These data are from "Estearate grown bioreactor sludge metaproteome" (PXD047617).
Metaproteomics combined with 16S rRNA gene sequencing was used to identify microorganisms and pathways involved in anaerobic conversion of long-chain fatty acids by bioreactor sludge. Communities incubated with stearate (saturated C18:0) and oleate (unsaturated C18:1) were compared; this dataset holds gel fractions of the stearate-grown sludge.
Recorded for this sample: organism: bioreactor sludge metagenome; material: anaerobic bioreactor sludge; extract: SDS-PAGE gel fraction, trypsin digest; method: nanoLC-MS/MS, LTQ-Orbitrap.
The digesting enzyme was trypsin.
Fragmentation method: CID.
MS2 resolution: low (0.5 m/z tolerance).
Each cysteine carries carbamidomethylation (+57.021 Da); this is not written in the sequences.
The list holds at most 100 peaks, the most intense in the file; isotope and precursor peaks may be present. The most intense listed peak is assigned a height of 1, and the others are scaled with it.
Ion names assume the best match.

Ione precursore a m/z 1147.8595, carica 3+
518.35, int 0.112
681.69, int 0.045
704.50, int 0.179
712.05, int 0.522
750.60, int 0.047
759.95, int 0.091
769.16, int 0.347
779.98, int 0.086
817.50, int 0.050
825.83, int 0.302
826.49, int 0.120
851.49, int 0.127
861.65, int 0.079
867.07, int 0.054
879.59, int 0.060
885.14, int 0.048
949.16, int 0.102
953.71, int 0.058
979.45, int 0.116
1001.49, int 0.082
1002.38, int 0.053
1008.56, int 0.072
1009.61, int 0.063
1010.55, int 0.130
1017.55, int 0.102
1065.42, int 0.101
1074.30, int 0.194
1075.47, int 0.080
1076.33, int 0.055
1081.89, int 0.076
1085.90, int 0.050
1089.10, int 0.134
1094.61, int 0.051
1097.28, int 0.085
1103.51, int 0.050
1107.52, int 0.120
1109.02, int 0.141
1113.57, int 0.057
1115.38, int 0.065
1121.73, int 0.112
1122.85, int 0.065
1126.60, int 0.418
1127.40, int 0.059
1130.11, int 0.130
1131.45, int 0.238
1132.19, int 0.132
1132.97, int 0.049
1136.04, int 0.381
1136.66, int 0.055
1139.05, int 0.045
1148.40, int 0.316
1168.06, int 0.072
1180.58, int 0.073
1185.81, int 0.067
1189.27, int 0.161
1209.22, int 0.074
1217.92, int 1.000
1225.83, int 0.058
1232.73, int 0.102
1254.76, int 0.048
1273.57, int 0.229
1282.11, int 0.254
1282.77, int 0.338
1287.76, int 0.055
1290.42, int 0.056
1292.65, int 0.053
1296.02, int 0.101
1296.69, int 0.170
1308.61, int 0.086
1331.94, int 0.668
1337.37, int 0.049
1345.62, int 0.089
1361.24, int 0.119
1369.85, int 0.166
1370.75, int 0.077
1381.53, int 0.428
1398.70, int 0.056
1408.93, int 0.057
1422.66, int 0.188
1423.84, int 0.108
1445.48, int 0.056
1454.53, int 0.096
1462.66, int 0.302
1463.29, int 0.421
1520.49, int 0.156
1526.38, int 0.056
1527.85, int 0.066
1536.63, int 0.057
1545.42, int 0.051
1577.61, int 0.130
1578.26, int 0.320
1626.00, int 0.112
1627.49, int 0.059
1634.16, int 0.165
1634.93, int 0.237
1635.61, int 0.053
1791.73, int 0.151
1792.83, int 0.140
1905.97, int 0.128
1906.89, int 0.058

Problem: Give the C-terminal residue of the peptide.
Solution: Arginine, written R.

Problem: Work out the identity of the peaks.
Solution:
- 704.50: y5
- 851.49: y6
- 979.45: y7
- 1107.52: y8
- 1254.76: y9
- 1422.66: y11
- 712.05: y11++
- 1536.63: y12
- 769.16: y12++
- 825.83: y13++
- 949.16: y15++
- 1017.55: y16++
- 1074.30: y17++
- 1131.45: y18++
- 1189.27: y19++
- 1217.92: y20++
- 1282.11: y21++
- 1331.94: y22++
- 1381.53: y23++
- 879.59: b8
- 1008.56: b9
- 1065.42: b10
- 1180.58: b11
- 1791.73: b16
- 1905.97: b17
- 953.71: b17++
- 1010.55: b18++
- 1094.61: b20++
- 1168.06: b21++
- 1296.02: b23++
- 1369.85: b24++
- 1520.49: b26++
- 1634.16: b28++
- 1308.61: y10-NH3
- 1001.49: b18-H2O++
- 518.35: y4 or b5
- 1462.66: y24++ or b25++
- 1577.61: b27++ or y26++
- 1423.84: y11 isotope
- 1792.83: b16 isotope
- 1906.89: b17 isotope

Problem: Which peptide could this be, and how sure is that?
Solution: LSSTEYVVEGDDLHFVNNPAM[+15.9949]QQFWDDIR
Estimated probability: 99%
Could also be: nothing close

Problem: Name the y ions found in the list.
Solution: y5, y6, y7, y8, y9, y11, y12, y13, y15, y16, y17, y18, y19, y20, y21, y22 and y23.

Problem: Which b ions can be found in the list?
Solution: b8, b9, b10, b11, b16, b17, b18, b20, b21, b23, b24, b26 and b28.